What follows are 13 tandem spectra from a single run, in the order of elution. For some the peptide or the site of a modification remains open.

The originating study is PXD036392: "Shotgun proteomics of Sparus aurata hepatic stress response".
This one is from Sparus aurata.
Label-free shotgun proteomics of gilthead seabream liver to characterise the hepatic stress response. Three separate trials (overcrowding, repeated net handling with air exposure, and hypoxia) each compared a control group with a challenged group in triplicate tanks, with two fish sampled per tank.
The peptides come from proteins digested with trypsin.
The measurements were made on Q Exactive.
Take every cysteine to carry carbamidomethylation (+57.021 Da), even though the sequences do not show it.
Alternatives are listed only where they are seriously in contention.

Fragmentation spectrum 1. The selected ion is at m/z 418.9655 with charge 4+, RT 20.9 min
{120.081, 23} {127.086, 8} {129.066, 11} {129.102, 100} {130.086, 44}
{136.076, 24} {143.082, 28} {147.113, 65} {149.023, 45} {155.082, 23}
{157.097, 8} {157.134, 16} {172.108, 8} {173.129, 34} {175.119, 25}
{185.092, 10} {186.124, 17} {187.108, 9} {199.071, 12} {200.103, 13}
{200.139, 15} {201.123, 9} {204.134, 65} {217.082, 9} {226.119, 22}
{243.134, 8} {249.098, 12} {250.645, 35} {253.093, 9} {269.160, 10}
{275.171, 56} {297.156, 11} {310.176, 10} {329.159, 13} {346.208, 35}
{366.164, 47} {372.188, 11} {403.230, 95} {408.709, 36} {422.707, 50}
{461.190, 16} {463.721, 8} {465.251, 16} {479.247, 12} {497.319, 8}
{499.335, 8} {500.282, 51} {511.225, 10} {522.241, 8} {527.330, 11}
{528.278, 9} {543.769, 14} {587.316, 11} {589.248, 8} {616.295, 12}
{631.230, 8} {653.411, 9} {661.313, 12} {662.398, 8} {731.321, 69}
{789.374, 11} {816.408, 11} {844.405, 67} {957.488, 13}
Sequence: AAQAHHDIIESPGAAGK
Estimated confidence: confident, 99%
Bond coverage: 12 of 16
Organism: Sparus aurata
Residues the ladder does not order: Q3-H6
Identified fragments: 129.102 y1-H2O, 403.230 y5, 731.321 b7, 844.405 b8, 204.134 y2, 147.113 y1, 275.171 y3, 500.282 y6, 422.707 b8^2, 366.164 b7^2, 130.086 y1-NH3, 250.645 y6^2, 346.208 y4, 143.082 b2, 155.082 internal PG, 226.119 internal PGA, 186.124 y2-H2O, 461.190 internal AHHD, 543.769 b10^2, 957.488 b9, 200.103 internal AQ, 479.247 b9^2, 616.295 b6, 199.071 internal ES-H2O, 816.408 a8, 587.316 y7, 297.156 internal PGAA, 129.066 internal GA, 185.092 internal SP, 187.108 y2-NH3, 217.082 internal ES, 253.093 internal HD, 172.108 internal AQ-CO, 157.097 internal SP-CO, 127.086 internal PG-CO, 243.134 internal IE

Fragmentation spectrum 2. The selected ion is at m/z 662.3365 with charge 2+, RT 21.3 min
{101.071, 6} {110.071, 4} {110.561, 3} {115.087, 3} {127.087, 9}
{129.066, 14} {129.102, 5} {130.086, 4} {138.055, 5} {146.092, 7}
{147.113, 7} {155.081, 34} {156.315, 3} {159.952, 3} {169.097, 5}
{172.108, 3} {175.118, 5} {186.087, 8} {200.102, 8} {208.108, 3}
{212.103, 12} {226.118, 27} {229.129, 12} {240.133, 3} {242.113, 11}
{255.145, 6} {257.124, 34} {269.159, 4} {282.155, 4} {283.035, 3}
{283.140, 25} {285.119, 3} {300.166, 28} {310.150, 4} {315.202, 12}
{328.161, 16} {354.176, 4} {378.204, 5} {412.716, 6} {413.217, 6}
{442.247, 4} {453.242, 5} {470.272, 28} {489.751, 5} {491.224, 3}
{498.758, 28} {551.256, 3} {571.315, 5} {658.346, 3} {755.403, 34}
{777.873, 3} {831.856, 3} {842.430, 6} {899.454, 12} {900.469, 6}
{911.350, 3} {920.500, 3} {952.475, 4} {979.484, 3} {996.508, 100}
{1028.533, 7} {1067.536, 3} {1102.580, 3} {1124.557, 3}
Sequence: GAAGAPGSPSTPPTR
Estimated confidence: confident, 99%
Bond coverage: 11 of 14
Organism: Sparus aurata
Residues the ladder does not order: G1-A2, P12-T14
Identified fragments: 996.508 y10, 155.081 internal PG, 257.124 b4, 755.403 y7, 498.758 y10^2, 300.166 a5, 470.272 y4, 226.118 internal GAP, 283.140 internal GAPG, 328.161 b5, 129.066 b2, 229.129 a4, 899.454 y9, 242.113 internal PGS, 127.087 internal PG-CO, 200.102 b3, 413.217 y8-H2O^2 isotope, 412.716 y8-H2O^2, 101.071 a2, 842.430 y8, 175.118 y1, 571.315 y5, 169.097 internal AP, 453.242 y4-NH3, 489.751 y10-H2O^2, 378.204 y7^2, 310.150 b5-H2O, 1124.557 y12, 658.346 y6, 551.256 b8-H2O, 172.108 a3, 1067.536 y11, 979.484 y10-NH3

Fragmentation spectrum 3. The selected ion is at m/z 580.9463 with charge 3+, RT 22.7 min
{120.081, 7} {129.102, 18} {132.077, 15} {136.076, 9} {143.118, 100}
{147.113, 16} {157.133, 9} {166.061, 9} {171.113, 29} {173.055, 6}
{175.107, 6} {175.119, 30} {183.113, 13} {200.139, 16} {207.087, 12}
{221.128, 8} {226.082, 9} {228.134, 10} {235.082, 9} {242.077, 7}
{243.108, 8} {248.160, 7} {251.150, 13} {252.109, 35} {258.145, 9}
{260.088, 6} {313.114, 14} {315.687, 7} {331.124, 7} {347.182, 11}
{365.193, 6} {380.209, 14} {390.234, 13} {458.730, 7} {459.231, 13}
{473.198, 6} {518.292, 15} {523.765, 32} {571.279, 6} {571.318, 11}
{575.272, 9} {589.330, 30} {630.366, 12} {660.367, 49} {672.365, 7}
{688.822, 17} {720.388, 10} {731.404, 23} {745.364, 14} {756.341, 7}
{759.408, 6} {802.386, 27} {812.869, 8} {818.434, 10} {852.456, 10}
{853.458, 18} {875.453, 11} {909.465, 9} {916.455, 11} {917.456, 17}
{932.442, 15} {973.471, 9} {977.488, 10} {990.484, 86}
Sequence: HNIGSADATDEGLRER
Estimated confidence: probable, 90%
Bond coverage: 7 of 15
Organism: Sparus aurata
Residues the ladder does not order: G4-D7, A8-D10, G12-E15
Identified fragments: 252.109 b2, 523.765 y9^2, 175.119 y1, 802.386 y15^2, 688.822 y13^2, 745.364 y14^2, 380.209 y6^2, 630.366 y5, 347.182 b3-H2O, 235.082 b2-NH3, 575.272 p-NH3^3, 258.145 internal IGS, 315.687 y5^2, 331.124 internal GSAD, 365.193 b3, 759.408 y6

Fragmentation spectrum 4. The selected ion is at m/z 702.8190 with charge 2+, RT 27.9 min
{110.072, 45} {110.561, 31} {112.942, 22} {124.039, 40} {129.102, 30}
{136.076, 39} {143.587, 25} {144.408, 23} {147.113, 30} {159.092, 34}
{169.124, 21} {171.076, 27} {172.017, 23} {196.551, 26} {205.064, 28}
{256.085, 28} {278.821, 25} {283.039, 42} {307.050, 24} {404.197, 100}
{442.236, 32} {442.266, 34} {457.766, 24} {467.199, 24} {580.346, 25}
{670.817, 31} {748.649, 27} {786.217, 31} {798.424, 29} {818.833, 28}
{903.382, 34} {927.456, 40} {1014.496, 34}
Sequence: GM(+15.99)WSEGGGTHTIR
Estimated confidence: probable, 90%
Bond coverage: 4 of 12
Organism: Sparus aurata
Residues the ladder does not order: G1-M2, G6-R13
Identified fragments: 110.072 imm. H, 927.456 y9, 1014.496 y10, 159.092 imm. W, 670.817 p-CH4SO^2, 798.424 y8, 205.064 b2

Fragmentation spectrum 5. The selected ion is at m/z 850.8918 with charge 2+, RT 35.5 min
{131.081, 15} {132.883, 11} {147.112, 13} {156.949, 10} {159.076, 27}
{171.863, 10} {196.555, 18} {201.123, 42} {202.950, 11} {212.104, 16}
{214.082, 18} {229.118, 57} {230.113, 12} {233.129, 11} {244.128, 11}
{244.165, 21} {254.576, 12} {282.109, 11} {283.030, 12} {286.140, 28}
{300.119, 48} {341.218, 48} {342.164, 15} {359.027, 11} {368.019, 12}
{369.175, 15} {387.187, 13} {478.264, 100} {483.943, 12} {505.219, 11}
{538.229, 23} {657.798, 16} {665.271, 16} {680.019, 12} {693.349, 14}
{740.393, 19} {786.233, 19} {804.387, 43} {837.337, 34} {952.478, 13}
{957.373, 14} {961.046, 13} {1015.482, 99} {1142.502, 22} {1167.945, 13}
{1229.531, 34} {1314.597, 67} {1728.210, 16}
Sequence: VEGTPSDPNPNDPYAK
Estimated confidence: probable, 90%
Bond coverage: 7 of 15
Organism: Sparus aurata
Residues the ladder does not order: V1-E2, P5-D7, P8-N9, P10-D12, P13-A15
Identified fragments: 478.264 y4, 1015.482 y9, 1314.597 y12, 229.118 b2, 300.119 internal PSD, 804.387 y7, 201.123 a2, 286.140 b3, 159.076 internal GT, 538.229 internal PNPND, 212.104 internal PN, 657.798 y12^2, 369.175 b4-H2O, 131.081 internal GT-CO, 147.112 y1, 387.187 b4, 282.109 internal PSD-H2O

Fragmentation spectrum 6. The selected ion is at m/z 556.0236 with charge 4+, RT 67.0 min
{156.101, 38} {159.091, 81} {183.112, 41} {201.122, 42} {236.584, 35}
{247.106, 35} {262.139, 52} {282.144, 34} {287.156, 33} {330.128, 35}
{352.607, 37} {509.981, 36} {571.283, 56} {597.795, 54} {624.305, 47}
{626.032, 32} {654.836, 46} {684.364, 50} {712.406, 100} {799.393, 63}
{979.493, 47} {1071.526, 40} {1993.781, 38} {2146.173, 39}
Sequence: EVAAEEAVDIGELRDPQHDK
Estimated confidence: possible, 60%
Identified fragments: 799.393 b8, 597.795 y10^2, 262.139 y2, 624.305 y5, 201.122 a2, 330.128 internal AEE, 282.144 b3-H2O

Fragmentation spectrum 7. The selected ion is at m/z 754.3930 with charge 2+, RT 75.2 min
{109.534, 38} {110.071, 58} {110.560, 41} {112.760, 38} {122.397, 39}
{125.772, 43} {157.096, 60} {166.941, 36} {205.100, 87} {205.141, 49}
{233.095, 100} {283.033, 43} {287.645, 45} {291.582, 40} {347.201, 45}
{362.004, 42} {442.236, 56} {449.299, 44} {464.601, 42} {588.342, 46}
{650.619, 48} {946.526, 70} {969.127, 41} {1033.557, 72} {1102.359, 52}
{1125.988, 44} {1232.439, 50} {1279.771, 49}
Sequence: TMLESSTGLIQTAR
Estimated confidence: probable, 90%
Bond coverage: 5 of 13
Organism: Sparus aurata
Residues the ladder does not order: T1-M2, L3-E4, S6-L9, I10-Q11, T12-R14
Identified fragments: 233.095 b2, 205.100 a2, 1033.557 y10, 946.526 y9, 588.342 y5, 347.201 y3

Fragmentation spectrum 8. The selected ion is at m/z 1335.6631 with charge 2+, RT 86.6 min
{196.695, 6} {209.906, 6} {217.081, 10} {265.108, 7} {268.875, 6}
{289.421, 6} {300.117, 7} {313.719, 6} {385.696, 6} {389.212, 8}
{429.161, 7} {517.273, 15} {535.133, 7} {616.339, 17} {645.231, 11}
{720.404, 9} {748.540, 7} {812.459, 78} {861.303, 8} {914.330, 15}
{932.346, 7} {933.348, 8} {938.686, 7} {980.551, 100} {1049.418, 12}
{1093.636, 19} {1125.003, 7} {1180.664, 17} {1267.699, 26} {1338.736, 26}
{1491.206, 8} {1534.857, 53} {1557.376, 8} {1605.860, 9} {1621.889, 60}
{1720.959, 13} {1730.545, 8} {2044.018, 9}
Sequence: SESETEDTAVSPVASSLPAPVVQQNK
Estimated confidence: confident, 99%
Bond coverage: 13 of 25
Organism: Sparus aurata
Residues the ladder does not order: S1-E2, S3-A9, P12-V13, P18-A19, P20-V21, Q24-K26
Identified fragments: 980.551 y9, 812.459 y7, 1621.889 y16, 1534.857 y15, 1267.699 y12, 1338.736 y13, 1093.636 y10, 616.339 y5, 1180.664 y11, 517.273 y4, 1720.959 y17, 1049.418 b10, 645.231 b6-H2O, 217.081 b2, 861.303 b8-H2O, 389.212 y3, 933.348 b9-H2O isotope, 932.346 b9-H2O

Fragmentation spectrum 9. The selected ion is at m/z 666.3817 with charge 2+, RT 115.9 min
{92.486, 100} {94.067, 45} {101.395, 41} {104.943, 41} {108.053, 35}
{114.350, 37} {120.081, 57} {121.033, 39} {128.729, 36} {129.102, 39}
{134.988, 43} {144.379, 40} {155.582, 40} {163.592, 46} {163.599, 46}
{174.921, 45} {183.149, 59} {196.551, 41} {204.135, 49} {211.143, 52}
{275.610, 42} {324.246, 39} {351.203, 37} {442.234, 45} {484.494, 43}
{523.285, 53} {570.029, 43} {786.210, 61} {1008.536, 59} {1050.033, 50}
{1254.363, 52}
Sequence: LPLTGDVITAFGK
Estimated confidence: probable, 90%
Bond coverage: 5 of 12
Residues the ladder does not order: L1-P2, T4-I8, T9-A10, G12-K13
Identified fragments: 183.149 a2, 1008.536 y10, 120.081 imm. F, 523.285 y5, 211.143 b2, 204.135 y2, 129.102 y1-H2O, 351.203 y3

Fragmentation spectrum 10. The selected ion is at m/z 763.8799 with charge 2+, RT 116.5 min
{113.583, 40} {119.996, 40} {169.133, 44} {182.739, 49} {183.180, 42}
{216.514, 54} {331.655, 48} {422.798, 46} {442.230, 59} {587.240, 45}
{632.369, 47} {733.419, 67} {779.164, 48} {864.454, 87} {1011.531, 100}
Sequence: TDGELFMTVVTSAR
Estimated confidence: probable, 90%
Bond coverage: 4 of 13
Organism: Sparus aurata
Residues the ladder does not order: T1-L5, V9-R14
Identified fragments: 1011.531 y9, 864.454 y8, 733.419 y7, 632.369 y6

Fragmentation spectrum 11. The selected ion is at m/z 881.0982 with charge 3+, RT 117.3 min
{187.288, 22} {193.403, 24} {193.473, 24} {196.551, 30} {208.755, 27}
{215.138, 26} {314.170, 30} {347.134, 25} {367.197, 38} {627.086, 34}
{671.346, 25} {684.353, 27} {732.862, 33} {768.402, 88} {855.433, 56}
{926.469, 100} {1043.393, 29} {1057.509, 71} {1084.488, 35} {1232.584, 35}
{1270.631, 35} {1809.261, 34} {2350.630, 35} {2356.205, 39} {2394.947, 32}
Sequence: ELAAVAEPASSEVTTQMASPSYFVR
Estimated confidence: probable, 90%
Bond coverage: 7 of 24
Organism: Sparus aurata
Residues the ladder does not order: E1-A3, A4-E7, P8-Q16, S21-R25
Identified fragments: 926.469 y8, 768.402 y6, 1057.509 y9, 855.433 y7, 367.197 b4-H2O, 314.170 b3, 684.353 b7, 215.138 a2, 671.346 y5

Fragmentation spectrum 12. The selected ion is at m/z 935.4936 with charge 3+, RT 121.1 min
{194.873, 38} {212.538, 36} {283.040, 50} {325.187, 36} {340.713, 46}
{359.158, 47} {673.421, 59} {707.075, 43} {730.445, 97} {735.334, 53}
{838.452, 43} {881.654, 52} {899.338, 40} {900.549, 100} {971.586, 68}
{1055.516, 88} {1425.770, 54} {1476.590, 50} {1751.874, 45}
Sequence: FLVEEHQATPVQYGAYAGIGGIGSVIK
Estimated confidence: possible, 60%
Identified fragments: 900.549 y10, 730.445 y8, 1055.516 b9, 971.586 y11, 673.421 y7, 1425.770 y15, 325.187 internal PVQ

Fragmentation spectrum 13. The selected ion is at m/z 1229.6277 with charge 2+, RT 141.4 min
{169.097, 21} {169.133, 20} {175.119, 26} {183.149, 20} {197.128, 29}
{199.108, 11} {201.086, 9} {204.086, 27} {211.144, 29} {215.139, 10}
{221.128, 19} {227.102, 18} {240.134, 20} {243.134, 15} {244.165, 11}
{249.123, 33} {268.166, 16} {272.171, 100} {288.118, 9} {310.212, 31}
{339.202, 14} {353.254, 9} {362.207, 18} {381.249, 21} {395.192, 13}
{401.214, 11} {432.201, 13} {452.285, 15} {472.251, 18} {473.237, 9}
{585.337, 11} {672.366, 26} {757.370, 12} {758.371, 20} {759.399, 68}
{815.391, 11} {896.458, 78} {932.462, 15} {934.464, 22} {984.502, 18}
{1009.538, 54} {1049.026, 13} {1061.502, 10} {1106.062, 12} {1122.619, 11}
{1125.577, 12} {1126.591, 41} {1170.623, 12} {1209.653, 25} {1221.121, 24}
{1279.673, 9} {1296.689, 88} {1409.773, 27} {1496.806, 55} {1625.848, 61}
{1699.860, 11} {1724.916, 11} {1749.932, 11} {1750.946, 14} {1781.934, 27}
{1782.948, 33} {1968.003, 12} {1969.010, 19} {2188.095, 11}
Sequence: TFLEGEGVESISSIIHSSLAEPR
Estimated confidence: confident, 99%
Bond coverage: 20 of 22
Organism: Sparus aurata
Residues the ladder does not order: T1-F2, G5-E6
Identified fragments: 272.171 y2, 1296.689 y12, 896.458 y8, 759.399 y7, 1625.848 y15, 1496.806 y14, 1009.538 y9, 249.123 b2, 1782.948 y17 isotope, 1409.773 y13, 1781.934 y17, 672.366 y6, 175.119 y1, 1209.653 y11, 1221.121 p-NH3^2, 1969.010 y19 isotope, 221.128 a2, 362.207 b3, 227.102 internal EP, 472.251 y4, 984.502 y19^2, 243.134 internal LE, 1049.026 y20^2, 1968.003 y19, 401.214 y3, 585.337 y5, 1724.916 y16, 815.391 b8-H2O, 1699.860 b16, 199.108 internal EP-CO, 1122.619 y10, 215.139 internal LE-CO, 1279.673 y12-NH3, 473.237 b4-H2O, 201.086 internal AE